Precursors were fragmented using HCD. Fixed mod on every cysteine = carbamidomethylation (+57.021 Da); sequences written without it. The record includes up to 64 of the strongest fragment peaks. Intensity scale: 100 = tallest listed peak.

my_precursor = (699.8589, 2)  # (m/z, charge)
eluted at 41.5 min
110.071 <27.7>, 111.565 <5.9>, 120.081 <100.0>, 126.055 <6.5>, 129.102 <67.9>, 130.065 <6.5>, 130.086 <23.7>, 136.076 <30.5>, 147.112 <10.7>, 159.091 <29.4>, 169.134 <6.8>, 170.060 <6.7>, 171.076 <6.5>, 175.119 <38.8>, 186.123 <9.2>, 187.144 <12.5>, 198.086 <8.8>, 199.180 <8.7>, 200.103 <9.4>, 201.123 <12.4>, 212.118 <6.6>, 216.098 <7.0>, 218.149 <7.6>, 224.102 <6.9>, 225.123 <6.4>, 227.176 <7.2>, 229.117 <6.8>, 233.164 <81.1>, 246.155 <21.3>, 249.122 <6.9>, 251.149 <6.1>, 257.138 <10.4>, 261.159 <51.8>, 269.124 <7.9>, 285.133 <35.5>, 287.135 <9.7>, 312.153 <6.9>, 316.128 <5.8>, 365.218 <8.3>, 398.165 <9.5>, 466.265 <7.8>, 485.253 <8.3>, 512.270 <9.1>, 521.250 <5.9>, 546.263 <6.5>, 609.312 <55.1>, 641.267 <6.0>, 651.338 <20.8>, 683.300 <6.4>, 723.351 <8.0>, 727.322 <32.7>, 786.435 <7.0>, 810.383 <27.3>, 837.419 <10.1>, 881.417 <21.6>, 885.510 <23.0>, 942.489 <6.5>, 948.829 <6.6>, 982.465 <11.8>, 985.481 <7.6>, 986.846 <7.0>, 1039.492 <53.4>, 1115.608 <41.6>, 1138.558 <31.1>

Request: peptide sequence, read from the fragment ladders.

A neutral mass of 1397.703 Da follows from the precursor at m/z 699.8589 with charge 2+.

For the y series, read from the C-terminus and start from water plus a proton (19.018):
y1 175.119: +156.101 = R
y2 246.155: +71.036 = A
y 609.312: +363.157 = a gap, not read here
y 723.351: +114.039 = N
y 810.383: +87.032 = S
y 881.417: +71.034 = A
y 982.465: +101.048 = T
y 1039.492: +57.027 = G
y 1138.558: +99.066 = V
How far from the last y ion to MH+? 260.15 = a gap that may be F + L/I (this step gives no order)

From these steps alone: {260.15}VGTASN{363.157}AR.

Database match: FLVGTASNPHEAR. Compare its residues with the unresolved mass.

260.15 Da is FL, whose residues add up to 260.152.
363.157 Da is PHE, whose residues add up to 363.154.
The whole peptide comes to 1397.705 Da, against 1397.703 measured.

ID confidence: confident
Assignments:
H immonium	110.071
F immonium	120.081
y1+	175.119
a2+	233.164
y2+	246.155
b2+	261.159
y5+	609.312
y6+	723.351
y7+	810.383
y8+	881.417
y9+	982.465
y10+	1039.492
y11+	1138.558